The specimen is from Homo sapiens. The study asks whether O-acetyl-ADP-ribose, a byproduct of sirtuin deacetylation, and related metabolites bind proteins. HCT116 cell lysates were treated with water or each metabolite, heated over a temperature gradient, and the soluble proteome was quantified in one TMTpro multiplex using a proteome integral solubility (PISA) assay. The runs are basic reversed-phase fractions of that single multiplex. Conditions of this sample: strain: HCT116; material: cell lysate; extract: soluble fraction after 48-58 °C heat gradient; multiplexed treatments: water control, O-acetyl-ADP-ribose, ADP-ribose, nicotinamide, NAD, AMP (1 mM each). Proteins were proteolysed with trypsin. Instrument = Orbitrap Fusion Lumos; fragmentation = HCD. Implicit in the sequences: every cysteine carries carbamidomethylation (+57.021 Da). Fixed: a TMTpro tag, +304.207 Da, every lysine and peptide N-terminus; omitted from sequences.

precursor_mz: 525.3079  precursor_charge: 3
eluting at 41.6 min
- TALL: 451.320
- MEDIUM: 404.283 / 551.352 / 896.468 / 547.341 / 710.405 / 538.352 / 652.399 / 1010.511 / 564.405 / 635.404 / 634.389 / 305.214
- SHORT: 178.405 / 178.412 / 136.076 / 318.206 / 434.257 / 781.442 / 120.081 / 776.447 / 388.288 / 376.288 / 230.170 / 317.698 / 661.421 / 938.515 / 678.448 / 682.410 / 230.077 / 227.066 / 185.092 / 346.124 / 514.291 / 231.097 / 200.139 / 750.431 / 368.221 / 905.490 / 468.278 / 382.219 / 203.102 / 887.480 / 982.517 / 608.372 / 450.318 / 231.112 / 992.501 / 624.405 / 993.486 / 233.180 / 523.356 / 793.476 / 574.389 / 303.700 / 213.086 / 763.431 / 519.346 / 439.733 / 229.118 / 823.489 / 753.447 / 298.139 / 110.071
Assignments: 451.320 = y1, 564.405 = y2, 678.448 = y3, 793.476 = y4, 404.283 = b1, 551.352 = b2, 652.399 = b3, 781.442 = b4, 896.468 = b5, 1010.511 = b6, 661.421 = y3-NH3, 776.447 = y4-NH3, 905.490 = y5-NH3, 634.389 = b3-H2O, 763.431 = b4-H2O, 992.501 = b6-H2O, 993.486 = b6-NH3, 376.288 = a1, 523.356 = a2, 624.405 = a3, 753.447 = a4, 982.517 = a6, 203.102 = internal-TE-CO, 213.086 = internal-TE-H2O, 230.077 = internal-DN, 231.097 = internal-TE, 346.124 = internal-TED, 120.081 = imm. F, 305.214 = intact tag
Match: VFTEDNLK, confident, 99%
Formula: C59[13C]14H118N12[15N]4O21; Calculated mass: 1572.9009 Da; Mass error: +0.6 ppm; Matched intensity: 61%; Species: Homo sapiens; Measured neutral mass: 1572.902 Da; Specificity: one end was not made by the enzyme; Residues whose order the peaks leave open: none